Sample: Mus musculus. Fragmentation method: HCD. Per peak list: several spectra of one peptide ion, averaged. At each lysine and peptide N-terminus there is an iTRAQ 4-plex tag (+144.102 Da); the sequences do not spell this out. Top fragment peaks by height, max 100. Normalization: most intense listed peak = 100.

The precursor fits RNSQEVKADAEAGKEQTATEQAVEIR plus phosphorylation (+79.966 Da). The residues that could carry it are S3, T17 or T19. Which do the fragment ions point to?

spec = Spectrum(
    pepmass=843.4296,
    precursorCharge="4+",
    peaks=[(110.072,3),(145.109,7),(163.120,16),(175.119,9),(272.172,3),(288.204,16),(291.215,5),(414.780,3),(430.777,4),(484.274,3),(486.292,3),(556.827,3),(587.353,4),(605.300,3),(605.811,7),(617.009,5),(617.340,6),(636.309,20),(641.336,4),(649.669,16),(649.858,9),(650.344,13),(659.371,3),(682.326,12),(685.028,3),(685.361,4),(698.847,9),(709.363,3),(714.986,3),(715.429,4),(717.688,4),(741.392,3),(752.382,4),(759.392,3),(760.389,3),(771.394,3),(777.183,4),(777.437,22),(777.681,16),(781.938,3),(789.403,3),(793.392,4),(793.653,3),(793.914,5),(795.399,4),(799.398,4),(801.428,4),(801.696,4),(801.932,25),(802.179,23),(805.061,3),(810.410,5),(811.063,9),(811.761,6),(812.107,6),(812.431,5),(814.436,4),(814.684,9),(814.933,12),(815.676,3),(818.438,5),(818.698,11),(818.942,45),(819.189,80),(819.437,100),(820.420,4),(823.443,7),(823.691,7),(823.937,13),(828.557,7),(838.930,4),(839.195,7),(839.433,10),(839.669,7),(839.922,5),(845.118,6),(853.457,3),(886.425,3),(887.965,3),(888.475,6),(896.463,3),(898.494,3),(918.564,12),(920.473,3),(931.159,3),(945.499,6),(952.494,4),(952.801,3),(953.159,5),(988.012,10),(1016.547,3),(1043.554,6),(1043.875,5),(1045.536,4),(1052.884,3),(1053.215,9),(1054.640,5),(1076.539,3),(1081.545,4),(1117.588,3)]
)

Ion(s) b9^2 at 698.847, y13^2 at 823.937 and y17^2 at 988.012: match for S3, no match for T17. Modification at S3 explains b9^2 at 698.847, y13^2 at 823.937 and y17^2 at 988.012; modification at T19 does not. The modification is assigned to S3: RNS(ph)QEVKADAEAGKEQTATEQAVEIR.

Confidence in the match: near certain, 99%
Explained peaks: tag ion (145.11), y1 (175.12), y2 (288.20), b3-H3PO4 (484.27), b7-H3PO4^2 (556.83), y5 (587.35), b7^2 (605.81), b8^2 (641.34), b9-H3PO4^2 (649.86), b10-H3PO4^2 (685.36), b9^2 (698.85), b15^3 (709.36), y6 (715.43), b5-H3PO4 (741.39), y20^3 (811.76), y20^3 13C (812.11), y20^3 13C2 (812.43), y13-H2O^2 (814.93), parent-H3PO4^4 (818.94), parent-H3PO4^4 13C (819.19), parent-H3PO4^4 13C2 (819.44), y13^2 (823.94), parent-H2O^4 (838.93), parent-NH3^4 (839.20), parent-NH3^4 13C (839.43), y15^2 (887.97), y15^2 13C (888.48), y8 (945.50), y16^2 (952.49), y17^2 (988.01), y9 (1016.55), y18^2 (1045.54), y10 (1117.59)